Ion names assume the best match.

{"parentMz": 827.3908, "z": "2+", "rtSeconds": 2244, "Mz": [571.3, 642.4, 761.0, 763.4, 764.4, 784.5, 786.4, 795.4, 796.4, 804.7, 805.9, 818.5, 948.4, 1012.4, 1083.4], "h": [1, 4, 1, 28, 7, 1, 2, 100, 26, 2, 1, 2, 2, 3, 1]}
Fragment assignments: 1012.4 y8; 571.3 b2; 642.4 b3
ID: [+229.1629]-C[+125.0477]LAPMM[+15.9949]SEVM[+15.9949]R - 55%; else [+229.1629]-C[+125.0477]LAPM[+15.9949]M[+15.9949]SEVMR - 15%; else [+229.1629]-C[+125.0477]LAPM[+15.9949]MSEVM[+15.9949]R - 15%
From protein: Trifunctional enzyme subunit alpha, mitochondrial (Hadha, Q8BMS1)
Residues: 550-560
Protein's organism: Mus musculus

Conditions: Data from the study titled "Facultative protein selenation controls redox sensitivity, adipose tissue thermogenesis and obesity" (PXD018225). Derived from Mus musculus. Proteins were cut into peptides with trypsin. Instrument: LTQ Orbitrap Velos, CID. Fragment masses are of low resolution, good to about 0.5 m/z.